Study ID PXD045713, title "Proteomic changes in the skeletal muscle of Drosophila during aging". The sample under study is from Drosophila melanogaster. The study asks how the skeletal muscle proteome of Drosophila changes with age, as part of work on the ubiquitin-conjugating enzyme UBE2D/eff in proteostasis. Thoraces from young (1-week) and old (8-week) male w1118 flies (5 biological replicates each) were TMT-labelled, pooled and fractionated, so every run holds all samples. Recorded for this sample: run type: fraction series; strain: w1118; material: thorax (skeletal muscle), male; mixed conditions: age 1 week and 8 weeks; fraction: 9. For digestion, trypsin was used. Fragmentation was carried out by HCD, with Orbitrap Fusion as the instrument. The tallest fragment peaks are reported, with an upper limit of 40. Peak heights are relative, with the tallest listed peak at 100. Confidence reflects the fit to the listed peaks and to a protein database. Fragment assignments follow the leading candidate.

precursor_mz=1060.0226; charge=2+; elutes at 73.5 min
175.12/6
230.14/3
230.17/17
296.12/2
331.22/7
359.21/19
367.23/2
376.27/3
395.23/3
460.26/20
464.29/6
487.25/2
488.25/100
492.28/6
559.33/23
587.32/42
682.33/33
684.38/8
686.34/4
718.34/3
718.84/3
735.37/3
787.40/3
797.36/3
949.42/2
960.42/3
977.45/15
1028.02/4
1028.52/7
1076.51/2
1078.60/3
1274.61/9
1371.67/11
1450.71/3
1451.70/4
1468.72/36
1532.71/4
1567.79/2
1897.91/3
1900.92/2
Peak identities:
mz,ion
488.25,b2
587.32,b3
1468.72,y13-64
682.33,y5
559.33,a3
460.26,a2
359.21,b1
230.17,cleaved tag
977.45,y8-64
1371.67,y12-64
1274.61,y11-64
684.38,b4
331.22,a1
1028.52,p-64^2+ M+1
175.12,y1
492.28,int(PPPTV)
686.34,y12-64^2+
1028.02,p-64^2+
1532.71,y13
797.36,y6
395.23,int(PPTV)
718.84,y12^2+ M+1
718.34,y12^2+
1078.60,b8
1567.79,y14-64
1076.51,y9-64
Potential peptides: {"(+229.16)-EEVPPPTVPM(+15.99)DYSWAR": 0.99}
PTMs: a TMT 6/10/11-plex tag on the N-terminus and oxidation on M10
Calculated mass: 2118.0295 Da
Precursor mass error: +0.5 ppm
Intensity explained: 90%
Bond coverage: 8 of 15
Observed mass: 2118.031 Da